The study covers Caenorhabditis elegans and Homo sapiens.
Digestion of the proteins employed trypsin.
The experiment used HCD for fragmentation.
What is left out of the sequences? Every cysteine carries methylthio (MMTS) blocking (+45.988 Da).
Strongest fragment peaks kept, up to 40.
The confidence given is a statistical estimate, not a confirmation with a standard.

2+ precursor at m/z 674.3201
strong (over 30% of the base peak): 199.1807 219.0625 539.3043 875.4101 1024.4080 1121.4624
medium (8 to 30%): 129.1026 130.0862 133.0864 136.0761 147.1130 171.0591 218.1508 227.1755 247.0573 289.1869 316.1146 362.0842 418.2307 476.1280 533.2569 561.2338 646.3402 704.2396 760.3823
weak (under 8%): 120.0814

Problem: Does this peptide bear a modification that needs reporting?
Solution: No.

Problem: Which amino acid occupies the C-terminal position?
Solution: Residue: lysine (K).

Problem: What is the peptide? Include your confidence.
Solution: ILPCDNLDEAAK
P(correct): 0.99

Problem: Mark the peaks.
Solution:
129.1026 → y1-H2O
130.0862 → y1-NH3
147.1130 → y1
199.1807 → a2
218.1508 → y2
219.0625 → int PC-CO
227.1755 → b2
247.0573 → int PC
289.1869 → y3
316.1146 → int DEA
362.0842 → int PCD
418.2307 → y4
476.1280 → int PCDN
533.2569 → y5
561.2338 → y10(2+)
646.3402 → y6
704.2396 → int PCDNLD
760.3823 → y7
875.4101 → y8
1024.4080 → y9
1121.4624 → y10

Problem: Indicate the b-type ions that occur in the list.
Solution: b2.

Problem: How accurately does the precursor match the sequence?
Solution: Theoretical m/z 674.3178; mass error +3.4 ppm.

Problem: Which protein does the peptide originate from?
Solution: Succinate--CoA ligase [ADP-forming] subunit beta, mitochondrial (suca-1, P53588, Caenorhabditis elegans), residues 399 to 410.